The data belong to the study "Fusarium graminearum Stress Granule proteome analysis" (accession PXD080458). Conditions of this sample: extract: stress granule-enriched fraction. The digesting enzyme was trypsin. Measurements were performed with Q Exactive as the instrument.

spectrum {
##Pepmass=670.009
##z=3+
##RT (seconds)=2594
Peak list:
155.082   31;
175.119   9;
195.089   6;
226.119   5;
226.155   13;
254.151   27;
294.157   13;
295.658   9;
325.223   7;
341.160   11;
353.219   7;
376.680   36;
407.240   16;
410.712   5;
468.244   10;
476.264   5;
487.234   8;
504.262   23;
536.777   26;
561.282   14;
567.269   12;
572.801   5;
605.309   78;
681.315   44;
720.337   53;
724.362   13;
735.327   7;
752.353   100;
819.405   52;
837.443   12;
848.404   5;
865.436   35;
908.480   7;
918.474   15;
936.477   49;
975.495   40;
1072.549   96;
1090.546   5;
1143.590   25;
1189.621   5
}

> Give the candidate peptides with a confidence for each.
#1 HGVLC[Carbamidomethyl]NAIAPGVVDTPMTR: 99%

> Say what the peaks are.
ion	m/z
b7	752.353
y10	1072.549
y5	605.309
y6	720.337
y7	819.405
b9	936.477
b6	681.315
y9	975.495
b7++	376.680
b8	865.436
int(PG)	155.082
int(PGV)	254.151
y10++	536.777
y11	1143.590
y4	504.262
b4	407.240
y8	918.474
b3	294.157
a7	724.362
b5	567.269
a8	837.443
b6++	341.160
int(PGVVD)	468.244
y1	175.119
y4-NH3	487.234
int(AIAP)	353.219
a9	908.480
b7-NH3	735.327
b2	195.089
b11	1090.546
b12	1189.621
int(APG)	226.119
b8-NH3	848.404